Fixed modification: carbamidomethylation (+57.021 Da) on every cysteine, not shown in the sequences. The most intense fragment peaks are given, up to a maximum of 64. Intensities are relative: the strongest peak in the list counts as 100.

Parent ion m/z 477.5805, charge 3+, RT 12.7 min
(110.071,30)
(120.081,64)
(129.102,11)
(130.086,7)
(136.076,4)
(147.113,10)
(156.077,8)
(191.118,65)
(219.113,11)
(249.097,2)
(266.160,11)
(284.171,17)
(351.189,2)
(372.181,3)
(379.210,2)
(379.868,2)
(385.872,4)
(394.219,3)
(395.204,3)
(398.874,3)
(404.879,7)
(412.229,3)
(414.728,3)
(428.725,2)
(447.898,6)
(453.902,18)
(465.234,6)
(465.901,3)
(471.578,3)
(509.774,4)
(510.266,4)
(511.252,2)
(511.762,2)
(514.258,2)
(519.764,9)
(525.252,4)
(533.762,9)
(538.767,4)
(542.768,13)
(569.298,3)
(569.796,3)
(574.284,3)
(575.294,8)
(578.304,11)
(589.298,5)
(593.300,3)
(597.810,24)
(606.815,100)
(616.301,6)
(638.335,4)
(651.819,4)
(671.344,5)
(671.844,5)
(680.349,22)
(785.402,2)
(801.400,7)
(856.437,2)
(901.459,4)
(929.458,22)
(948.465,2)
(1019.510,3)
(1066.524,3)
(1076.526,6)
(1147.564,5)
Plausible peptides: {"AFGHRSSLYQHK": 0.99}
Molecular formula: C64H95N21O17
Matched intensity: 75%
Backbone bonds with an ion: 10 of 11
Order not shown by the fragments: none
Ions assigned:
(110.071,30) <immonium H>
(120.081,64) <immonium F>
(129.102,11) <y1-H2O>
(130.086,7) <y1-NH3>
(136.076,4) <immonium Y>
(147.113,10) <y1>
(156.077,8) <?>
(191.118,65) <a2>
(219.113,11) <b2>
(249.097,2) <?>
(266.160,11) <y2-H2O>
(284.171,17) <y2>
(351.189,2) <int GHR>
(372.181,3) <b7++>
(379.210,2) <?>
(379.868,2) <?>
(385.872,4) <y9+++>
(394.219,3) <y3-H2O>
(395.204,3) <y3-NH3>
(398.874,3) <?>
(404.879,7) <y10+++>
(412.229,3) <y3>
(414.728,3) <?>
(428.725,2) <b8++>
(447.898,6) <?>
(453.902,18) <y11+++>
(465.234,6) <?>
(465.901,3) <?>
(471.578,3) <p-H2O+++>
(509.774,4) <y8++>
(510.266,4) <?>
(511.252,2) <?>
(511.762,2) <?>
(514.258,2) <?>
(519.764,9) <?>
(525.252,4) <?>
(533.762,9) <?>
(538.767,4) <?>
(542.768,13) <?>
(569.298,3) <b5>
(569.796,3) <y9-NH3++>
(574.284,3) <b10++>
(575.294,8) <y4>
(578.304,11) <y9++>
(589.298,5) <?>
(593.300,3) <?>
(597.810,24) <y10-H2O++>
(606.815,100) <y10++>
(616.301,6) <?>
(638.335,4) <?>
(651.819,4) <?>
(671.344,5) <y5-NH3>
(671.844,5) <?>
(680.349,22) <y11++>
(785.402,2) <?>
(801.400,7) <?>
(856.437,2) <b8>
(901.459,4) <?>
(929.458,22) <?>
(948.465,2) <?>
(1019.510,3) <b9>
(1066.524,3) <?>
(1076.526,6) <?>
(1147.564,5) <b10>

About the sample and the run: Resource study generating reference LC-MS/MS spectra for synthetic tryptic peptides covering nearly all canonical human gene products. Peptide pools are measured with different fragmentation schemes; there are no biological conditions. Experimental condition: run type: standard. Which fragmentation method? HCD. These are synthetic peptides, not a digest.